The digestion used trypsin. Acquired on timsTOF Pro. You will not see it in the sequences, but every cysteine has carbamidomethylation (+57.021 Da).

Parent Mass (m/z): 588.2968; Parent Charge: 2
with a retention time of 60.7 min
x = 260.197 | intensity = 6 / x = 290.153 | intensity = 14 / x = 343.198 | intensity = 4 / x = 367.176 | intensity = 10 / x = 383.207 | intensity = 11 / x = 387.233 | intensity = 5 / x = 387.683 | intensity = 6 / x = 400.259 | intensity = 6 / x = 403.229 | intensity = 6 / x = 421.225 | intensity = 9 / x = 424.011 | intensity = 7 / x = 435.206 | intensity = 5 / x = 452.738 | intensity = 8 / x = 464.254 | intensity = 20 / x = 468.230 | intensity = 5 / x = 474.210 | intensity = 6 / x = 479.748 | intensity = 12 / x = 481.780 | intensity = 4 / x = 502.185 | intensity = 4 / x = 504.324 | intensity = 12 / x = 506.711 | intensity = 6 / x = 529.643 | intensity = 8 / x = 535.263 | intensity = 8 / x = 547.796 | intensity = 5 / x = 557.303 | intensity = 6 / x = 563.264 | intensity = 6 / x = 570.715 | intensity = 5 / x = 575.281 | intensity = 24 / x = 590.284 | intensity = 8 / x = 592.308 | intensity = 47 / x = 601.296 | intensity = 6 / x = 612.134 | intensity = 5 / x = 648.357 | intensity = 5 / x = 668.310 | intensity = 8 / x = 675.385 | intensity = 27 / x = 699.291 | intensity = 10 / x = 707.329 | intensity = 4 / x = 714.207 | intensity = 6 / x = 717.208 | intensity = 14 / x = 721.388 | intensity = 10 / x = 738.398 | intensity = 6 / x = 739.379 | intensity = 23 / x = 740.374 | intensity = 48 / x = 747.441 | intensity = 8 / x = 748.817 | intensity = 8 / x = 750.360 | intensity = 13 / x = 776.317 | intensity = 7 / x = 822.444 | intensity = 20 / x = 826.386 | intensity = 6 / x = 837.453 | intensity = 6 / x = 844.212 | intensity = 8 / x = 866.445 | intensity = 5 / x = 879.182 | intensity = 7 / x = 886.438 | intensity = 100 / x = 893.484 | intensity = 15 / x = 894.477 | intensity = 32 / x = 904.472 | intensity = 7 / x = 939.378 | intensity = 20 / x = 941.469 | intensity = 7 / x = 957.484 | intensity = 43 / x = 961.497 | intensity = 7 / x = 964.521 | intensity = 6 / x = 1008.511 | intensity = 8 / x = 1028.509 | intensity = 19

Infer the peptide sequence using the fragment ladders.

Neutral precursor mass: 1174.579 Da, from m/z 588.2968 at charge 2+.

y ladder, starting at 19.018 for water plus a proton, read from the C-terminus:
y2 260.197: +241.179 = tentatively K + L/I, order unknown
y4 464.254: +204.057 = tentatively G + M(+15.99), order unknown
y5 592.308: +128.054 = Q
y6 739.379: +147.071 = F
y7 886.438: +147.059 = F
y8 957.484: +71.046 = A
y9 1028.509: +71.025 = A
Spacing between the final y ion and MH+: 147.08 = F

What the steps support is FAAFFQ[gap 204.057][gap 241.179]; they leave the rest open.

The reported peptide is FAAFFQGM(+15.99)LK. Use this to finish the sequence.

- GM(+15.99): calculated 204.057, observed 204.057
- LK: calculated 241.179, observed 241.179
Total: 1174.585 Da calculated, 1174.579 Da from the precursor.

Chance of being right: 99%
Marked peaks:
m/z 260.20: y2
m/z 464.25: y4
m/z 592.31: y5
m/z 739.38: y6
m/z 886.44: y7
m/z 957.48: y8
m/z 1028.51: y9
m/z 290.15: b3
m/z 575.28: y5-NH3
m/z 675.39: y6-CH4SO
m/z 822.44: y7-CH4SO
m/z 893.48: y8-CH4SO
m/z 964.52: y9-CH4SO